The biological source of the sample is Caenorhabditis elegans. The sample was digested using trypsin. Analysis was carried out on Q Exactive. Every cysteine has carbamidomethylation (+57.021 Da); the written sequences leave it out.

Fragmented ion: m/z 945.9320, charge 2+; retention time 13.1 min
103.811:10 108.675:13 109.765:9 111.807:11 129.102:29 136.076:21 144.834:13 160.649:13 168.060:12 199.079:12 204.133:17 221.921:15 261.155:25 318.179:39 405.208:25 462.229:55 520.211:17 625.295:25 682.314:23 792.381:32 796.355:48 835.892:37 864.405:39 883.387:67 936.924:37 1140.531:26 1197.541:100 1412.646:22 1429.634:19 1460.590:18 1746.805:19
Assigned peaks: 204.133 y_2+ +GK; 261.155 y_3+ +G; 318.179 y_4+ +G; 405.208 y_5+ +S; 462.229 y_6+ +G; 625.295 y_7+ +Y; 682.314 y_8+ +G; 796.355 y_10+ +GG; 883.387 y_11+ +S; 1140.531 y_14+ +GSI; 1197.541 y_15+ +G; 792.381 y_20++; 835.892 y_21++ +S; 864.405 y_22++ +G; 1429.634 b_17+; 129.102 y_1-H2O+; 936.924 p-H2O++; 136.076 Imm-Y
Putative peptide: YGSGGGSKGGSISGGGYGSGGGK (secure, 99%)
Elemental formula: C77H119N25O31
Theoretical neutral mass: 1889.8504 Da
Backbone bonds with an ion: 14 of 22
Source protein: Keratin, type II cytoskeletal 2 epidermal (KRT2, P35908)
Precursor neutral mass: 1889.849 Da
Residues whose order the peaks leave open: G4-K8, G10-I12, G22-K23